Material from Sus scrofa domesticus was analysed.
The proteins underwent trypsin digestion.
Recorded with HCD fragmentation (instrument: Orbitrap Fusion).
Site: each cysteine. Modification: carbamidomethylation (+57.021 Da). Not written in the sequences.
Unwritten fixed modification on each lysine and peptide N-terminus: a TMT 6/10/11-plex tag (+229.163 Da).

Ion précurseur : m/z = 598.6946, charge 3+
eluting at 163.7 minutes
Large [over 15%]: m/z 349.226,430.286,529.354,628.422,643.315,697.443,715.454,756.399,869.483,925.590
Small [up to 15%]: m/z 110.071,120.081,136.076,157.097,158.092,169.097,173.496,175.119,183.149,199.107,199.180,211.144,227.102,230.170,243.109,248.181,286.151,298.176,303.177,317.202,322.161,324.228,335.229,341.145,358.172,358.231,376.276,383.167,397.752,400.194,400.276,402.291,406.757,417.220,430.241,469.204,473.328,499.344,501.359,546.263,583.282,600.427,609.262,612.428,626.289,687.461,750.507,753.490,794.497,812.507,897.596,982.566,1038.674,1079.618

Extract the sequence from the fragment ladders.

Taking the precursor at m/z 598.6946 with its charge of 3+, we get a neutral mass of 1793.062 Da.

The y ladder begins at 19.018 (water plus a proton) and is read from the C-terminus:
y1 175.119: +156.101 = R
y2 303.177: +128.058 = Q
y3 417.220: +114.043 = N
y4 546.263: +129.043 = E
y5 643.315: +97.052 = P
y6 756.399: +113.084 = L/I
y7 869.483: +113.084 = L/I
y8 982.566: +113.083 = L/I
y9 1079.618: +97.052 = P
Step from the final y ion to the whole peptide (MH+): 714.45 = a gap, left open

b ladder as read from the N-terminus, with a proton (1.007) as the base:
b1 317.202: +316.195 = S with the terminal +229.16
b2 430.286: +113.084 = L/I
b3 529.354: +99.068 = V
b4 628.422: +99.068 = V
b5 715.454: +87.032 = S
b6 812.507: +97.053 = P
b7 925.590: +113.083 = L/I
b8 1038.674: +113.084 = L/I

Record: peptide SIVVSPILIPENQR, matched; mass 1793.061 Da, calculated. The mass differences alone cannot distinguish L from I.

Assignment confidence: 99%
Peak assignments:
* 175.119 = y1
* 303.177 = y2
* 417.220 = y3
* 546.263 = y4
* 643.315 = y5
* 322.161 = y5(2+)
* 756.399 = y6
* 869.483 = y7
* 982.566 = y8
* 1079.618 = y9
* 317.202 = b1
* 430.286 = b2
* 529.354 = b3
* 628.422 = b4
* 715.454 = b5
* 812.507 = b6
* 925.590 = b7
* 1038.674 = b8
* 158.092 = y1-17
* 286.151 = y2-17
* 400.194 = y3-17
* 626.289 = y5-17
* 697.443 = b5-18
* 794.497 = b6-18
* 402.291 = a2
* 501.359 = a3
* 600.427 = a4
* 687.461 = a5
* 897.596 = a7
* 183.149 = int(PI-28)
* 199.107 = int(PE-28)
* 211.144 = int(PI)
* 227.102 = int(PE)
* 243.109 = int(NQ)
* 298.176 = int(SPI)
* 324.228 = int(PIL)
* 341.145 = int(PEN)
* 469.204 = int(PENQ)
* 230.170 = whole tag